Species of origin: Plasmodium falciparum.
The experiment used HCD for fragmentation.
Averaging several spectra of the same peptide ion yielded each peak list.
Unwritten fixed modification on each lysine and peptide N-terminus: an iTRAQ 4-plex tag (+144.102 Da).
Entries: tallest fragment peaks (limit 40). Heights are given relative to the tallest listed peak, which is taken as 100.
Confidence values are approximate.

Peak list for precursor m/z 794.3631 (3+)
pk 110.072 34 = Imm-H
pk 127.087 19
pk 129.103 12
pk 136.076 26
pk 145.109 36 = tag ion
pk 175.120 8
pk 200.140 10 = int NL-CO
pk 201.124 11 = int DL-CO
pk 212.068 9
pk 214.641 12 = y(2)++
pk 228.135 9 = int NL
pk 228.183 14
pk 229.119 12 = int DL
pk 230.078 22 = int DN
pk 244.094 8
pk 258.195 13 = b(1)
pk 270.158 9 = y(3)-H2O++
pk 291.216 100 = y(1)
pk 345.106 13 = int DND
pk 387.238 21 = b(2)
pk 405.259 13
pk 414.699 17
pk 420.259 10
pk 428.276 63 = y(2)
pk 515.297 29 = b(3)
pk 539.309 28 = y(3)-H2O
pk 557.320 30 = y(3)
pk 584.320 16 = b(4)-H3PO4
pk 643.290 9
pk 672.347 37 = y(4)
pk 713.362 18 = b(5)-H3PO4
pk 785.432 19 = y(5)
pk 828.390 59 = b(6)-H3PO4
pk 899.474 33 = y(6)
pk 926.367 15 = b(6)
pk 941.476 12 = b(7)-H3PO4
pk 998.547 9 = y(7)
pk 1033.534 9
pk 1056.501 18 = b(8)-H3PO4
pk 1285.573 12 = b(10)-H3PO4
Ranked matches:
- LEQS[Phospho]EDLDNDVNLDEHK: 99%
Modifications: phosphorylation on S4
Bond coverage: 11 of 16
Order not fixed by the main ion series: S4-D6, L7-D10